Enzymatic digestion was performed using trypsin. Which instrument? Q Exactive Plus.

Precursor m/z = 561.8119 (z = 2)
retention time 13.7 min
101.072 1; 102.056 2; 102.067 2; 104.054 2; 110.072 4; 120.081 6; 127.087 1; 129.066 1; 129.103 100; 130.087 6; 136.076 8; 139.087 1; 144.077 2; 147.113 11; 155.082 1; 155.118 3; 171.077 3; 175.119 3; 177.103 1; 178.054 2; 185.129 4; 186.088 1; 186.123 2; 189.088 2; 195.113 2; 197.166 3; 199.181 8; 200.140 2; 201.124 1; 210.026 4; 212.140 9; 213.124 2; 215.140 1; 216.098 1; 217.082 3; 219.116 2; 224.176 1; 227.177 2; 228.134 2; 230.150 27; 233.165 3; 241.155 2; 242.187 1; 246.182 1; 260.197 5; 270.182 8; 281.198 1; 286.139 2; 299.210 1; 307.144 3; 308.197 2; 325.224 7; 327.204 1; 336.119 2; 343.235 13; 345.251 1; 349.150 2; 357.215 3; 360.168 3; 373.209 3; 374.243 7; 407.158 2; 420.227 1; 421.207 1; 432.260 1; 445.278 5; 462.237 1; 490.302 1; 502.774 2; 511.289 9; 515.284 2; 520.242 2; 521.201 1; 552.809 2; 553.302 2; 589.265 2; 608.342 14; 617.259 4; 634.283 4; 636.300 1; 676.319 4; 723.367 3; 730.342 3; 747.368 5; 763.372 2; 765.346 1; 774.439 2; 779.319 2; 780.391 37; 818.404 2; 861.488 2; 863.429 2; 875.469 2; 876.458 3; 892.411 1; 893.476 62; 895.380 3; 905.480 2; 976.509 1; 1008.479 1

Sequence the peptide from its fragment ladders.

Given a precursor m/z of 561.8119 and a charge of 2+, the neutral mass equals 1121.609 Da.

y ladder from the C-terminus, baseline water + proton = 19.018:
y1 147.113: +128.095 = K
y2 260.197: +113.084 = L/I
y3 374.243: +114.046 = N
y4 445.278: +71.035 = A
y5 608.342: +163.064 = Y
y6 723.367: +115.025 = D
y7 780.391: +57.024 = G
y8 893.476: +113.085 = L/I
Between the last y ion and the whole peptide (MH+): 229.14 = maybe K + T; order not shown

b ions read from the N-terminal end; the starting point is a proton (1.007):
b2 230.150: +229.143 = maybe K + T; order not shown
b3 343.235: +113.085 = L/I
b5 515.284: +172.049 = maybe D + G; order not shown
b? 863.429: +348.145 = an unread stretch
b? 976.509: +113.080 = L/I
The whole peptide (MH+ - H2O) lies 128.10 above the last b ion, matching K

Partial sequence: [229.143]LGDYANLK. I and L are not distinguished.

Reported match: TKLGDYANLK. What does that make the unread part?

TK weighs 229.143, for the gap of 229.143.
The peptide's calculated mass is 1121.608 Da.

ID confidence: 99%
Labelled peaks:
129.10  y1-H2O
130.09  y1-NH3
136.08  imm. Y
147.11  y1
186.09  int AN
200.14  int NL-CO
212.14  b2-H2O
213.12  b2-NH3
228.13  int NL
230.15  b2
242.19  y2-H2O
260.20  y2
286.14  int LGD
299.21  int KLG
325.22  b3-H2O
336.12  int GDY
343.24  b3
349.15  int YAN
357.22  y3-NH3
374.24  y3
407.16  int GDYA
445.28  y4
462.24  int YANL
502.77  y9-NH3++
511.29  y9++
515.28  b5
552.81  precursor-H2O++
553.30  precursor-NH3++
608.34  y5
723.37  y6
763.37  y7-NH3
780.39  y7
863.43  b8
875.47  y8-H2O
893.48  y8
976.51  b9